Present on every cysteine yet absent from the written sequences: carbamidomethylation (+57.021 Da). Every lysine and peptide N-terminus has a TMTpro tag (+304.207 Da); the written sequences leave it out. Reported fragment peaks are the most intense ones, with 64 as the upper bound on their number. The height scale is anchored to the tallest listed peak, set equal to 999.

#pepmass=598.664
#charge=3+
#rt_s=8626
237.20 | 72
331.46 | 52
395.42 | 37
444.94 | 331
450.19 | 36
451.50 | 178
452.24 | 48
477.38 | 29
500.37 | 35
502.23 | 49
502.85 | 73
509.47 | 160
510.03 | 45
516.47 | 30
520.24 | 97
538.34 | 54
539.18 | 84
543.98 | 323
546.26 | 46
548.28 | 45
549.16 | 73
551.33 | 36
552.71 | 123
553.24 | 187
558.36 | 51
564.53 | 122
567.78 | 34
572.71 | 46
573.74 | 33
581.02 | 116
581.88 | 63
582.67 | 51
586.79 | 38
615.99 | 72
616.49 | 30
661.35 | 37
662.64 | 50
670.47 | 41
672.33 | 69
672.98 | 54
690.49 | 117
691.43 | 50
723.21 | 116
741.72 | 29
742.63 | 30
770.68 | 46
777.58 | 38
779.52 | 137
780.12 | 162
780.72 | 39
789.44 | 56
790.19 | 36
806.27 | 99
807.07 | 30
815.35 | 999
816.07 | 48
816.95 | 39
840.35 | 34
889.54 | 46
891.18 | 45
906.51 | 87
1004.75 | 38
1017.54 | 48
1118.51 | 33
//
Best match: VGSIQVESGPWLAF
Confidence: 0.90
Modified residues: only the fixed ones | Formula: C78[13C]7H129N17[15N]2O23 | Theoretical neutral mass: 1792.9684 Da | Matched intensity: 52% | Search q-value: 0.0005 | Protein: Beta-crystallin B3 (Crybb3, Q9JJU9) | Protein positions: 56-69 | Species: Mus musculus | Neutral mass: 1792.970 Da | Specificity: one end was not made by the enzyme | Order not fixed by the main ion series: V1-S3, G9-W11
Peak labels: {"815.35": "b13^2+", "444.94": "b6^2+ or y8-H2O^2+", "543.98": "b8-H2O^2+", "553.24": "b8^2+", "509.47": "b7^2+", "779.52": "b12^2+", "690.49": "y6", "723.21": "b11^2+", "806.27": "b13-H2O^2+", "906.51": "y8", "237.20": "y2", "789.44": "b5", "691.43": "y6 13C", "1017.54": "b7", "548.28": "b3", "777.58": "y7", "661.35": "b4"}

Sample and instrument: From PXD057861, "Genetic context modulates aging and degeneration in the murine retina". The sample analysed here came from Mus musculus. Recorded for this sample: material: retina; mixed conditions: nine mouse strains at 4, 12 and 18 months, both sexes, plus pooled carrier channel. The peptides result from digestion with trypsin. The fragmentation method was CID, and the measurements were made on Orbitrap Eclipse. MS2 resolution: low (0.5 m/z tolerance).